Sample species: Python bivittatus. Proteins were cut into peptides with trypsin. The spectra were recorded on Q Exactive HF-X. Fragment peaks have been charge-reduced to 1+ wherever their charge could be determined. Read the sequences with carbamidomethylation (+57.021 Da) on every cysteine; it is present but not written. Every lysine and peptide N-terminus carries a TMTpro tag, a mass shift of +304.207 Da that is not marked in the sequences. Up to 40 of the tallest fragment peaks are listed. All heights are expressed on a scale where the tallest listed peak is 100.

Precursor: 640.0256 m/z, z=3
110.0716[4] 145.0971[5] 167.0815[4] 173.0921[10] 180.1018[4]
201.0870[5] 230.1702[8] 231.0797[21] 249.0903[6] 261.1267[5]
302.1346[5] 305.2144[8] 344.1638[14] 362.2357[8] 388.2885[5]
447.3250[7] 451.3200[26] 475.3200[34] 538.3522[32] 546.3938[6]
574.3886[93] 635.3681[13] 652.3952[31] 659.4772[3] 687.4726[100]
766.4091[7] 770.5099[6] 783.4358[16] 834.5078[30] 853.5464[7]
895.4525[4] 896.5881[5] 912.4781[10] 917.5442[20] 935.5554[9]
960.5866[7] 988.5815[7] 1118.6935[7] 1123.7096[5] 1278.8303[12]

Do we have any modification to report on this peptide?
Reportable modification: yes; oxidation on M5.

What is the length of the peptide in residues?
Its length is 12 residues.

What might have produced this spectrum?
GIVLM[Oxidation]TAEMNSK (high, 99%)

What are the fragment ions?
[(145.0971, "TA-CO internal"), (173.0921, "TA internal"), (201.0870, "AE internal"), (231.0797, "M[Oxidation]T-H2O internal"), (249.0903, "M[Oxidation]T internal"), (261.1267, "LM[Oxidation] internal"), (302.1346, "TAE internal"), (305.2144, "tag ion"), (362.2357, "b1"), (447.3250, "a2"), (451.3200, "y1"), (475.3200, "b2"), (538.3522, "y2"), (546.3938, "a3"), (574.3886, "b3"), (635.3681, "y3-NH3"), (652.3952, "y3"), (659.4772, "a4"), (687.4726, "b4"), (766.4091, "y4-NH3"), (770.5099, "b5-CH4SO"), (783.4358, "y4"), (834.5078, "b5"), (895.4525, "y5-NH3"), (912.4781, "y5"), (917.5442, "b6-H2O"), (935.5554, "b6"), (988.5815, "b7-H2O")]